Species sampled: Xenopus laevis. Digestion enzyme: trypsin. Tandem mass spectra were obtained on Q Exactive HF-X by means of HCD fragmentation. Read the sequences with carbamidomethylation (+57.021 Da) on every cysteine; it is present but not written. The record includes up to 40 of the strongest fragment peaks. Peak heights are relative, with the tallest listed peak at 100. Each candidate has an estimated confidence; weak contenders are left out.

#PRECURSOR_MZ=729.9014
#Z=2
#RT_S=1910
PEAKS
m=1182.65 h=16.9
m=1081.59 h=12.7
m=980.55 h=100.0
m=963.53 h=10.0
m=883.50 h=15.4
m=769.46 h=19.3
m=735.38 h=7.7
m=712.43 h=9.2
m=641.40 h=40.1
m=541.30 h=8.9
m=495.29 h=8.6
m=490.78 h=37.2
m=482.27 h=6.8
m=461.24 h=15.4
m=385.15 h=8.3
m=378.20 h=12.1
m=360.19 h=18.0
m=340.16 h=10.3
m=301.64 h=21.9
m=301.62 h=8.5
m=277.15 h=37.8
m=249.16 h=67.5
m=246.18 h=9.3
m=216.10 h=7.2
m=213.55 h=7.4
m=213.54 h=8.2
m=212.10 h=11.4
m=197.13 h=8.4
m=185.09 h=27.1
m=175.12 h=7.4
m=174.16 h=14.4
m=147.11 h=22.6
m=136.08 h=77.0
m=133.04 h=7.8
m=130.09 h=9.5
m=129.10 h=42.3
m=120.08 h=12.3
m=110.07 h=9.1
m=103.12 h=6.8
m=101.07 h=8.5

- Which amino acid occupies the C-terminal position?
  Lysine (K).

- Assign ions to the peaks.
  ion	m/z
y10	980.55
Y immonium	136.08
a2	249.16
y1-H2O	129.10
y6	641.40
b2	277.15
y10++	490.78
y1	147.11
y8	769.46
b3-H2O	360.19
y12	1182.65
b4-H2O	461.24
y9	883.50
y11	1081.59
b3	378.20
internal-PN	212.10
internal-PNGA	340.16
y10-NH3	963.53
y1-NH3	130.09
y2	246.18
y7	712.43
y11++	541.30
internal-PNLAV	495.29
y10-NH3++	482.27

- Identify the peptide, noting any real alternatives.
    YLTTPNGAPNLAVK	very strong

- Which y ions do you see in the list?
  y1, y2, y6, y7, y8, y9, y10, y11 and y12.

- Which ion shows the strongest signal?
  m/z 980.55 represents y10, namely the last 10 residues (PNGAPNLAVK), charge 1+.

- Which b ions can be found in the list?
  b2 and b3.